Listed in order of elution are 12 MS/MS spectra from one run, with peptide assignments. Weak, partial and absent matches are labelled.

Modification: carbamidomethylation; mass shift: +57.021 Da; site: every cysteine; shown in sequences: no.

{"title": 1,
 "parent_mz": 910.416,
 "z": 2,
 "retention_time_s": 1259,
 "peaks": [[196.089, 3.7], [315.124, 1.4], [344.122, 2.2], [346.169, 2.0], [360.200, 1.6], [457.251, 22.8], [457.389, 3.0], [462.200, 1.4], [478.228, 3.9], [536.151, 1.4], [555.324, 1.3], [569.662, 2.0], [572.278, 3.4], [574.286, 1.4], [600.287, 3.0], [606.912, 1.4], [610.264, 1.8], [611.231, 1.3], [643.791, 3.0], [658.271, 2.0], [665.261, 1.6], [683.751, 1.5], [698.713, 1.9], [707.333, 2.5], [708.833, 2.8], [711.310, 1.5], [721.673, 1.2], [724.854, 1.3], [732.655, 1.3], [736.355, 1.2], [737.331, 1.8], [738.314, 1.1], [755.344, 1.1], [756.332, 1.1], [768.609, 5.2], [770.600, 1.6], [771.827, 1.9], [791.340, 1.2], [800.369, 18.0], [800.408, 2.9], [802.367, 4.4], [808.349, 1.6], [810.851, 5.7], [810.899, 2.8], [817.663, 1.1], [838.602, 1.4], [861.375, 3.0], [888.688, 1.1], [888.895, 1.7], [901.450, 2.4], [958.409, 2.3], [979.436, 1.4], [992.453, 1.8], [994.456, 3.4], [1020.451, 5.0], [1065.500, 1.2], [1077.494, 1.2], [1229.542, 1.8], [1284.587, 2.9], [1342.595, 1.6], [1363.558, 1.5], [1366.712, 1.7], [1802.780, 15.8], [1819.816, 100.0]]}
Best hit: VTYNGGYAGHPMDPNAR
Certainty: 85%
Competing matches: none in contention
Ion assignments:
b3-H2O: 346.17
y3: 360.20
y4: 457.25
b4: 478.23
y5: 572.28
b7-H2O: 737.33
b7-NH3: 738.31
b7: 755.34
y7: 800.37
b8-H2O: 808.35
a10: 992.45
y9: 994.46
b10: 1020.45
y10: 1065.50
y13: 1342.60
b13: 1363.56
precursor: 1819.82

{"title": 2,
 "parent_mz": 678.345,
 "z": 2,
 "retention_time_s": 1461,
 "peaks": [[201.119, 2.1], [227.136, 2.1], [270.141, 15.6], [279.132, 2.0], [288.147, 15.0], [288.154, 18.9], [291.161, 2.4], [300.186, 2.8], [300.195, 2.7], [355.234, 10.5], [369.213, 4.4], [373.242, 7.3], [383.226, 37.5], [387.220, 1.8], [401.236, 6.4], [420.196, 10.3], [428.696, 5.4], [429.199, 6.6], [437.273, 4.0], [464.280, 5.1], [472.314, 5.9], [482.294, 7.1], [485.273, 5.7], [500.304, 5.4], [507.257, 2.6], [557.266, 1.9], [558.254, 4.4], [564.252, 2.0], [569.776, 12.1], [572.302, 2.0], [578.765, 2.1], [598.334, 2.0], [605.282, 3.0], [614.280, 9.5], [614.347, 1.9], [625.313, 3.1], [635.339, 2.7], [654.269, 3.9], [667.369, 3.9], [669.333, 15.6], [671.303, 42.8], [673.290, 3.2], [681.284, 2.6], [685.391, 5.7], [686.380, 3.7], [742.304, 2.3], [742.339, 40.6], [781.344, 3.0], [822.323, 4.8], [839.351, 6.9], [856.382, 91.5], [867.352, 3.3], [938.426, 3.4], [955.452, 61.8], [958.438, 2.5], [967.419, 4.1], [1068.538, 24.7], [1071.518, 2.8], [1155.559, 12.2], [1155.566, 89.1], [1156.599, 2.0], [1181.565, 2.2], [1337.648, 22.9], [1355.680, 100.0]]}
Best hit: SISLVNAGGHMNR
Certainty: 99%
Competing matches: none in contention
Ion assignments:
b3-H2O: 270.14
b3: 288.15
a4: 373.24
b4-H2O: 383.23
b4: 401.24
y3: 420.20
y8 2+: 428.70
a5: 472.31
b5-H2O: 482.29
b5: 500.30
y4: 557.27
y11-NH3 2+: 569.78
y5: 614.28
b6: 614.35
y6-NH3: 654.27
b7-H2O: 667.37
precursor-H2O 2+: 669.33
y6: 671.30
b7: 685.39
y7: 742.34
y8-NH3: 839.35
y8: 856.38
y9-NH3: 938.43
y9: 955.45
y10: 1068.54
y11: 1155.57
b12: 1181.57
precursor: 1355.68

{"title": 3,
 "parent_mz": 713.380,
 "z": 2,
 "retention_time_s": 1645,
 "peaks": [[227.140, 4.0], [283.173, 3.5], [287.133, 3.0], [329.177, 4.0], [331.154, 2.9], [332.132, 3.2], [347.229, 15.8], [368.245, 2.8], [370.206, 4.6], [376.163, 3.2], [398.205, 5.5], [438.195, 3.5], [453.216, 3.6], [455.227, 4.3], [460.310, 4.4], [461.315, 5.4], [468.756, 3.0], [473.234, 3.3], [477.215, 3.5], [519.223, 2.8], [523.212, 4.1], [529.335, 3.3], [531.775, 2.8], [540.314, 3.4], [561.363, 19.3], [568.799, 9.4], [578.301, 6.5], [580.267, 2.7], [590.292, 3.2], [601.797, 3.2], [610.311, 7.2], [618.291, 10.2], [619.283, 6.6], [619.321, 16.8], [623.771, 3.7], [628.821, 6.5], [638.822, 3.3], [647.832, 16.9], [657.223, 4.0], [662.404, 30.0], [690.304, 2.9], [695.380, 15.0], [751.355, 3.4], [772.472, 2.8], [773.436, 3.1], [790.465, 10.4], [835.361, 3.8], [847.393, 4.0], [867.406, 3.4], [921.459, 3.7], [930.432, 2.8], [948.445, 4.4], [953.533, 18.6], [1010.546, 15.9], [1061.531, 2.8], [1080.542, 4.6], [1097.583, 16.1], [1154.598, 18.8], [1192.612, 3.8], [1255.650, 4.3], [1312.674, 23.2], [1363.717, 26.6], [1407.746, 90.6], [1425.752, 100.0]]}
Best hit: IGTGSGYQTTILSK
Certainty: 99%
Competing matches: none in contention
Ion assignments:
b4: 329.18
y3: 347.23
b5-H2O: 398.21
b6-H2O: 455.23
y4: 460.31
y8-NH3 2+: 468.76
b6: 473.23
y5: 561.36
y11-H2O 2+: 568.80
b7-H2O: 618.29
y12-H2O 2+: 619.32
y13-H2O 2+: 647.83
y6: 662.40
y7-NH3: 773.44
y7: 790.47
b9-H2O: 847.39
b10-H2O: 948.45
y8: 953.53
y9: 1010.55
b11-H2O: 1061.53
y10-NH3: 1080.54
y10: 1097.58
y11: 1154.60
b12: 1192.61
y12: 1255.65
y13: 1312.67
precursor: 1425.75

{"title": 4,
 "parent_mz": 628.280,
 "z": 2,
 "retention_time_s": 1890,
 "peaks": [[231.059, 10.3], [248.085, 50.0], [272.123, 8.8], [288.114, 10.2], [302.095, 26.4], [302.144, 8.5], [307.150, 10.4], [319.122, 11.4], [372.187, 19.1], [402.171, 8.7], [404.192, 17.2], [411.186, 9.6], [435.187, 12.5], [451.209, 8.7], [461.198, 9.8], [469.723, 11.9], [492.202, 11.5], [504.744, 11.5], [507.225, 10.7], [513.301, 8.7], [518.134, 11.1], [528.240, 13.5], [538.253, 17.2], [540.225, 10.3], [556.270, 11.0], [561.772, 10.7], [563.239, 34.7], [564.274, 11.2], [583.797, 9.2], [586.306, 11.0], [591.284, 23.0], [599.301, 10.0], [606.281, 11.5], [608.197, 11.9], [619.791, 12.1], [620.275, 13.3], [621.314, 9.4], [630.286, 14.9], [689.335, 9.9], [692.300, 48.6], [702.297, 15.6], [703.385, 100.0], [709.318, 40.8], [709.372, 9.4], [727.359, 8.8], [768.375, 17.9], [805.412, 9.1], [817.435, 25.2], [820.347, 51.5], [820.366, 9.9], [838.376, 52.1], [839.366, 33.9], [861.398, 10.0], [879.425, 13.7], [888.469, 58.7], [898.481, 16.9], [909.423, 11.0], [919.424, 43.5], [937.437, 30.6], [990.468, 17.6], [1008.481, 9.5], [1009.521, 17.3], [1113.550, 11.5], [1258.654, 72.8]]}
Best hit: FATDAGFQVAND
Certainty: 85%
Competing matches: none in contention
Ion assignments:
y2-NH3: 231.06
y2: 248.09
y3-NH3: 302.10
b3-H2O: 302.14
y3: 319.12
internal AGFQ: 404.19
b4: 435.19
y5-H2O: 528.24
b6: 563.24
b7-H2O: 692.30
b8-H2O: 820.37
b8: 838.38
b9-H2O: 919.42
b9: 937.44
b10-H2O: 990.47
b10: 1008.48

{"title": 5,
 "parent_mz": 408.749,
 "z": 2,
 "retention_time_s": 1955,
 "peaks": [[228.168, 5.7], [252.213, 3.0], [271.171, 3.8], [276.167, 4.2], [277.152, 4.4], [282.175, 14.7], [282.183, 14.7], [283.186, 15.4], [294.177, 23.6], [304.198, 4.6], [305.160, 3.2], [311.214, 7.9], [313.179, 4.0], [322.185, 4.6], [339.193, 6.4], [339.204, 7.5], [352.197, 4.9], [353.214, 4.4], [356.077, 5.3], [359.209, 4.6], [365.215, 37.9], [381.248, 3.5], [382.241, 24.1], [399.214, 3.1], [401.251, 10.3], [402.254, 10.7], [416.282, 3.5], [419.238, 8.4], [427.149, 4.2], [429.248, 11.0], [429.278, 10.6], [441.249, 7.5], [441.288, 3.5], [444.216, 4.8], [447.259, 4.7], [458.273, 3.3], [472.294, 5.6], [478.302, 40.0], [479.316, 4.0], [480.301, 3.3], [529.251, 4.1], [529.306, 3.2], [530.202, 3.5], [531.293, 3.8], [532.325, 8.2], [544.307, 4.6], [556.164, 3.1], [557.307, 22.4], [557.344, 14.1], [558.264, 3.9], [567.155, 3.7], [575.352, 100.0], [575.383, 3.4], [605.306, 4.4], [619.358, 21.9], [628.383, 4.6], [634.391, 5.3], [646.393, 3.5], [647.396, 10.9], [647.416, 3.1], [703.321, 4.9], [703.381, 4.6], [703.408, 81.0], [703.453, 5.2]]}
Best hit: LGAPLAFK
Certainty: 99%
Competing matches: none in contention
Ion assignments:
y2-NH3: 277.15
y2: 294.18
b4: 339.20
internal APLA: 353.21
y3: 365.22
internal PLAF: 429.25
y4: 478.30
y5: 575.35
y6: 646.39
y7: 703.41

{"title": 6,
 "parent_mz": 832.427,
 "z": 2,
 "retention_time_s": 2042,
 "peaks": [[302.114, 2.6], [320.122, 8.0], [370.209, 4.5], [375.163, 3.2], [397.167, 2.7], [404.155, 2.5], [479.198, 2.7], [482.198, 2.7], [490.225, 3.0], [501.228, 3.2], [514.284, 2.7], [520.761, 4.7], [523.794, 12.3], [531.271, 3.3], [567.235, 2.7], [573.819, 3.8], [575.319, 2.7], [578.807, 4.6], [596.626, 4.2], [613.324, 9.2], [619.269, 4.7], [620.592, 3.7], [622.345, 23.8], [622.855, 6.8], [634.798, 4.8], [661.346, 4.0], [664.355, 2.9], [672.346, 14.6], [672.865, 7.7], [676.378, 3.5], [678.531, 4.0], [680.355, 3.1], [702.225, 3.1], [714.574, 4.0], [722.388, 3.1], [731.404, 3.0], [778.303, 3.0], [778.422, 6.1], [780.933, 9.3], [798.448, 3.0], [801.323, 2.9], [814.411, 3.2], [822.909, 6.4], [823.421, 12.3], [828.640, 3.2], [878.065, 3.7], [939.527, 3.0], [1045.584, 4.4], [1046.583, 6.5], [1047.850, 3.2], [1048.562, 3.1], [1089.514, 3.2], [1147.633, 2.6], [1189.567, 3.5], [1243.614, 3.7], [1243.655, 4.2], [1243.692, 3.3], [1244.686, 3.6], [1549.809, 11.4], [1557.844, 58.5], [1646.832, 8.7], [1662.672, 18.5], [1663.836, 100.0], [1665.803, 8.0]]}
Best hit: DGFTPTPAVSHAILTH
Certainty: 75%
Competing matches: none in contention
Ion assignments:
b3-H2O: 302.11
b3: 320.12
y3: 370.21
y10-H2O 2+: 514.28
y11 2+: 573.82
b6: 619.27
y12 2+: 622.35
y13 2+: 672.87
y7: 778.42
precursor-H2O 2+: 823.42
y10: 1045.58
y12: 1243.69
y12 13C: 1244.69
precursor: 1663.84

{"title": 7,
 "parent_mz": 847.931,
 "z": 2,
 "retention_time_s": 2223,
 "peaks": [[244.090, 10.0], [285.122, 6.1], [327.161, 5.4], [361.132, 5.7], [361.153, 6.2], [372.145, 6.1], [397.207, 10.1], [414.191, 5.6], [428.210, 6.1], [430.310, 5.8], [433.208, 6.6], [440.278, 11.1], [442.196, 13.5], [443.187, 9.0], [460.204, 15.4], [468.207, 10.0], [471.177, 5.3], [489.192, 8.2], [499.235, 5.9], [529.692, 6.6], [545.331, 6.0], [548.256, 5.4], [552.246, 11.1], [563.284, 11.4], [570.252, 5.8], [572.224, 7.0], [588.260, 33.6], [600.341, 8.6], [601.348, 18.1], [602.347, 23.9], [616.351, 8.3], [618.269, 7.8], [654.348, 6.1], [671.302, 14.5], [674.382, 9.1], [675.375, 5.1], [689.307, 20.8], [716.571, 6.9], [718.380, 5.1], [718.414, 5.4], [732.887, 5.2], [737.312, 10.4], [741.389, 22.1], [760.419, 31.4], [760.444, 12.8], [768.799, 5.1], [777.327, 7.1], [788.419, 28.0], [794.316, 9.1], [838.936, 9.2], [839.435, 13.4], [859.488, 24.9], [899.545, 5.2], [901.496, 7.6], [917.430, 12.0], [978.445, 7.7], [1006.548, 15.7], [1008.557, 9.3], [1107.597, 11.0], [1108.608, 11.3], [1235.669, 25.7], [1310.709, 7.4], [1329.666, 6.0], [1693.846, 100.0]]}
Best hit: VDSSAGATFVSGADAVIK
Certainty: 90%
Competing matches: none in contention
Ion assignments:
internal DSSA: 361.13
y4: 430.31
b5-H2O: 442.20
b5: 460.20
y5: 545.33
b7-H2O: 570.25
b7: 588.26
b8-H2O: 671.30
b8: 689.31
y8: 760.42
precursor-H2O 2+: 838.94
precursor-NH3 2+: 839.44
y9: 859.49
b10-H2O: 917.43
y10: 1006.55
y11: 1107.60
y11 13C: 1108.61
y13: 1235.67

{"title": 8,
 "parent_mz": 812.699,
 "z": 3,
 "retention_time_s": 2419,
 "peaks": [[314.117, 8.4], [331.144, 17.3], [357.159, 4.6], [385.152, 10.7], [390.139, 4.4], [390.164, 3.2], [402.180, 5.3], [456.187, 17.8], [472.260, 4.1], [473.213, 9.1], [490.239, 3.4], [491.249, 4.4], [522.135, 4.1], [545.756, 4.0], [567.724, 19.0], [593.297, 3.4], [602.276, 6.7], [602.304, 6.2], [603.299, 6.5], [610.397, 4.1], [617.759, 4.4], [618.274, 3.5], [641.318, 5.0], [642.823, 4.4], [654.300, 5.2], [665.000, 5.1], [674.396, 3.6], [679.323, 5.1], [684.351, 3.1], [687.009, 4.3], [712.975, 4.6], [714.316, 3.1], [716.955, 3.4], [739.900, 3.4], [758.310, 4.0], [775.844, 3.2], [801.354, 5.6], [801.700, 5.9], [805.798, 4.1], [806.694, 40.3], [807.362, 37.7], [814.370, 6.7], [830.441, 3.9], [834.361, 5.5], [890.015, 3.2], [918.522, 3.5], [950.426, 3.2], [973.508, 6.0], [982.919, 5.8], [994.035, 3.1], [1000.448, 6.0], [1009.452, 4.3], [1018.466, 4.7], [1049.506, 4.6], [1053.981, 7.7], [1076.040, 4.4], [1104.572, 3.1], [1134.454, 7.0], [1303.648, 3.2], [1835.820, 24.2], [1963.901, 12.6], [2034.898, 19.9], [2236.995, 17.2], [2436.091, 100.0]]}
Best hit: QAMAAQGLDGFLVPHEDEHQNE
Certainty: 90%
Competing matches: none in contention
Ion assignments:
b3-NH3: 314.12
b3: 331.14
b4-NH3: 385.15
y3: 390.16
b4: 402.18
b5-NH3: 456.19
b5: 473.21
y9 2+: 567.72
y13 2+: 775.84
precursor-H2O 3+: 806.69
y18-NH3 2+: 1009.45
y9: 1134.45
y16: 1835.82
y17: 1963.90
y18: 2034.90
y20: 2237.00
precursor: 2436.09

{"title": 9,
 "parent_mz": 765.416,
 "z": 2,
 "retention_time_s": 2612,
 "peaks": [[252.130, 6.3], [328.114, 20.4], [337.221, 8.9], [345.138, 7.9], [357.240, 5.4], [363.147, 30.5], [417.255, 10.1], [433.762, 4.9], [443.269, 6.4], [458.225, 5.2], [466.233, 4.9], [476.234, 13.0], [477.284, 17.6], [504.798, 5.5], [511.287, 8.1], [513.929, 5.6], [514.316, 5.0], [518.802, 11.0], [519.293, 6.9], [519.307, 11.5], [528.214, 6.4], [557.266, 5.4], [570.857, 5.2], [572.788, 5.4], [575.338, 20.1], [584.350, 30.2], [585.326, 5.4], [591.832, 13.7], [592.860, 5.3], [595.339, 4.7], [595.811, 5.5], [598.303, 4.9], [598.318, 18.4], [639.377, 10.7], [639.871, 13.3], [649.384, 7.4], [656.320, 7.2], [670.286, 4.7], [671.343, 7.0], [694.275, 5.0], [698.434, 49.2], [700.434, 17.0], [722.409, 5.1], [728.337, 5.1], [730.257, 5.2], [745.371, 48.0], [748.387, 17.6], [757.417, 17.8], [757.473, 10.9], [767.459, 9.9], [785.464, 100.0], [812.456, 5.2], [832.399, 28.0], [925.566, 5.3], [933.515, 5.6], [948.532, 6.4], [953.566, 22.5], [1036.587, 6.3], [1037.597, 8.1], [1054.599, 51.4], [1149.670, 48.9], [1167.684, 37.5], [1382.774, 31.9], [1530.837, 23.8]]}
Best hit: RFLPALSPATLQSE
Certainty: 99%
Competing matches: none in contention
Ion assignments:
y3-H2O: 345.14
y3: 363.15
b3: 417.26
y4-H2O: 458.23
y4: 476.23
b9 2+: 477.28
internal PATLQ: 511.29
b4: 514.32
b10-H2O 2+: 518.80
b10-NH3 2+: 519.29
b10-H2O 2+ 13C: 519.31
b11-H2O 2+: 575.34
b11 2+: 584.35
internal PATLQS: 598.32
b12-H2O 2+: 639.38
b12-NH3 2+: 639.87
b6: 698.43
y7-NH3: 728.34
y7: 745.37
a7: 757.47
b7-H2O: 767.46
b7: 785.46
y8: 832.40
b9: 953.57
b10-H2O: 1036.59
b10-H2O 13C: 1037.60
b10: 1054.60
b11-H2O: 1149.67
b11: 1167.68
b13: 1382.77

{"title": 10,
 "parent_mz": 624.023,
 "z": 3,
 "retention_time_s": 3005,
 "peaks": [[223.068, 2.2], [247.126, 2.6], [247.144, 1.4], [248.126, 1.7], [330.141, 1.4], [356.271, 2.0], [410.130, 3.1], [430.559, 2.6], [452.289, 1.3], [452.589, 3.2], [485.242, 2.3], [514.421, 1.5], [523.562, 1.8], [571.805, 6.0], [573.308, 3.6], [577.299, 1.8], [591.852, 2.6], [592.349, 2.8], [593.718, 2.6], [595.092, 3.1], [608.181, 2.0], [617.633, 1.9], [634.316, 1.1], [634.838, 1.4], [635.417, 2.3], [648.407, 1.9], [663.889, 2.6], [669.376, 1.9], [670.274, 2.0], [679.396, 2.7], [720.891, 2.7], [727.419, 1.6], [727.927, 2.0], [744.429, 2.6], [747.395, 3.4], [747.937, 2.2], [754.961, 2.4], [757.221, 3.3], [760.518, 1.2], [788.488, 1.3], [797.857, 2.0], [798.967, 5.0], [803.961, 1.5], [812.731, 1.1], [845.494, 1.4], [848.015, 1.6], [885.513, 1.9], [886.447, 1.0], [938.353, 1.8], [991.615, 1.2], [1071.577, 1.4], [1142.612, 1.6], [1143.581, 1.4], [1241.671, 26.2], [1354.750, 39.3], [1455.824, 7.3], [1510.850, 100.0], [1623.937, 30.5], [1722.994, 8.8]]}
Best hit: VDNPHALRPAAVLVGLVE
Certainty: 85%
Competing matches: none in contention
Ion assignments:
y2: 247.13
internal PAAVL: 452.29
b11 2+: 571.81
b13-NH3 2+: 669.38
b14 2+: 727.42
b14 2+ 13C: 727.93
b16-NH3 2+: 803.96
b8-NH3: 886.45
b10: 1071.58
b11: 1142.61
b12: 1241.67
b13: 1354.75
b15: 1510.85
b16: 1623.94
b17: 1722.99

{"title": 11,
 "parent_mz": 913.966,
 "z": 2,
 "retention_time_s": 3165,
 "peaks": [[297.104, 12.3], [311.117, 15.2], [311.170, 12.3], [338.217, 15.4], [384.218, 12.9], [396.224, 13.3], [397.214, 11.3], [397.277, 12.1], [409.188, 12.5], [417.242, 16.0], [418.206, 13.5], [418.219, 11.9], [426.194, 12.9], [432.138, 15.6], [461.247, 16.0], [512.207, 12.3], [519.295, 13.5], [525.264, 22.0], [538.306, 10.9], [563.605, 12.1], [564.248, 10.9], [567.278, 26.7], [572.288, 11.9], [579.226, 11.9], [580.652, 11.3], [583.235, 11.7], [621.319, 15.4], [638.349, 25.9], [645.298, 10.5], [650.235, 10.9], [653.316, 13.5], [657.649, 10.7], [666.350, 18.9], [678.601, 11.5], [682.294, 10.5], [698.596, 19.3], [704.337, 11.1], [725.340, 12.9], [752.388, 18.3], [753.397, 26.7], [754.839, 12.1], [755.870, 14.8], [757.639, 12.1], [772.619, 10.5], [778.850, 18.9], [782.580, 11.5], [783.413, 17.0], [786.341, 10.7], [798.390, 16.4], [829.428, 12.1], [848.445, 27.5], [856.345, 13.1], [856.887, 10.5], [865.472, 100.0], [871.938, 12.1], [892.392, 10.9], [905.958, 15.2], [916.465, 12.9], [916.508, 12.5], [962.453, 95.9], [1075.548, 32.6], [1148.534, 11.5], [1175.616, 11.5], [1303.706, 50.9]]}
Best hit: NIPNVDVLPNAGLNVYD
Certainty: 80%
Competing matches: none in contention
Ion assignments:
y2: 297.10
internal PNV: 311.17
internal GLNV: 384.22
internal LPNA: 396.22
internal PNVD: 426.19
internal PNVDV: 525.26
b5: 538.31
internal PNVDVL: 638.35
b6: 653.32
b7: 752.39
b8-NH3: 848.45
b8: 865.47
y9: 962.45
y10: 1075.55

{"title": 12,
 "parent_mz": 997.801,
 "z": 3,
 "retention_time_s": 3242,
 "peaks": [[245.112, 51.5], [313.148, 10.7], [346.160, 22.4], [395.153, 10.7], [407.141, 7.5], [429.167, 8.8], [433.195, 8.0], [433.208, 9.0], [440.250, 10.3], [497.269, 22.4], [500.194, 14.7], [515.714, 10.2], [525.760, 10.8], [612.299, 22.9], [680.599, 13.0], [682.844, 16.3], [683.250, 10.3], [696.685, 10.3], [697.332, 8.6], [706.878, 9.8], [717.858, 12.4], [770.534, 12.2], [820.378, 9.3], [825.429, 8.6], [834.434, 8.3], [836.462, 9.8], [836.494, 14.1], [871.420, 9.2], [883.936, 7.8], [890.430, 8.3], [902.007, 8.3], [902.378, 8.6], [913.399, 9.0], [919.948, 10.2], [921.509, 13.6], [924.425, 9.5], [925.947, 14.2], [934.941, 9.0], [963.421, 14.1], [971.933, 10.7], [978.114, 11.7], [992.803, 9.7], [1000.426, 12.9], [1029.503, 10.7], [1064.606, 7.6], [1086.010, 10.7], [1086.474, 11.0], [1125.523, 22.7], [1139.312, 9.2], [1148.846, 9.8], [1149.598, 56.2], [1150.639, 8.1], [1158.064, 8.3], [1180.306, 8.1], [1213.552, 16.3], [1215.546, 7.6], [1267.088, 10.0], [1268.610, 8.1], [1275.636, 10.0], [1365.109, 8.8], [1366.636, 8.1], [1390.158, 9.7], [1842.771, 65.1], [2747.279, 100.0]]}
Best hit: TNPIADPIVEVPDTDAMSPLVHMDSTPE
Certainty: 90%
Competing matches: none in contention
Ion assignments:
y2: 245.11
b3: 313.15
y3: 346.16
y4: 433.20
b5: 497.27
internal PDTDA: 500.19
b6: 612.30
b9: 921.51
y10: 1125.52
b11: 1149.60
y17: 1842.77
b26: 2747.28

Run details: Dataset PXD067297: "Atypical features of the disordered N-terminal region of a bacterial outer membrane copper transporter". Sample species: Caulobacter vibrioides NA1000. Conditions of this sample: strain: NA1000; medium: PYE. The peptides result from digestion with trypsin. Data were collected on timsTOF Pro.